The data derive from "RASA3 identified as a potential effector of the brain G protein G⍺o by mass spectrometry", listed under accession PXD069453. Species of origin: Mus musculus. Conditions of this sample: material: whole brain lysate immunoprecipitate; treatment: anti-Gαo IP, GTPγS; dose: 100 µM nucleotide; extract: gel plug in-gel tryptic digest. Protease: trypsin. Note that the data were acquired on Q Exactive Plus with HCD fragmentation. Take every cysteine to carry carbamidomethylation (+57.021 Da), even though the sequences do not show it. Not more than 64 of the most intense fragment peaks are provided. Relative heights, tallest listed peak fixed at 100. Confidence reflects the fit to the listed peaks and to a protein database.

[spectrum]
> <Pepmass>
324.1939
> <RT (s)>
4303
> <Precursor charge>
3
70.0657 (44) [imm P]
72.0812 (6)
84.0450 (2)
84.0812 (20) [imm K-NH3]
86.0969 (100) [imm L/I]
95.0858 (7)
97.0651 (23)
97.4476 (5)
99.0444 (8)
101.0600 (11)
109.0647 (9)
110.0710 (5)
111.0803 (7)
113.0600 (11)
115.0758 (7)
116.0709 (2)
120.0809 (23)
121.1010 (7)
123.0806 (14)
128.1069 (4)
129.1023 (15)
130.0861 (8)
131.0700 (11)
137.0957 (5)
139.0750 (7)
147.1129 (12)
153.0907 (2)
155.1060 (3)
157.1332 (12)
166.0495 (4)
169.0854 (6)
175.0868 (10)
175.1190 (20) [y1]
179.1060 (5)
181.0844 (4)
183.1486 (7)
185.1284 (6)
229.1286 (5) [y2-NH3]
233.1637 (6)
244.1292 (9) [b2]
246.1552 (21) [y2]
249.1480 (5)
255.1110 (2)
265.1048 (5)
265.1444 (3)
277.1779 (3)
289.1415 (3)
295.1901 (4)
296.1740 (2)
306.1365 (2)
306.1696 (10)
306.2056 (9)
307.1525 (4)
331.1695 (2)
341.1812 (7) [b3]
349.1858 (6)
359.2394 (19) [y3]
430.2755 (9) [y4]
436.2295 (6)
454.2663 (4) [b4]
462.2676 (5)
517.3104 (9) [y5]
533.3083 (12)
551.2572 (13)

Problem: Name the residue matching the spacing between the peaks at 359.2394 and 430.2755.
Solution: The spacing of 71.0361 matches alanine (A), whose residue mass is 71.0371.

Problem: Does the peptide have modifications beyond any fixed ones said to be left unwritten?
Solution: None to report.

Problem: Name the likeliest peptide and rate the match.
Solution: KDPLSALAR [0.99]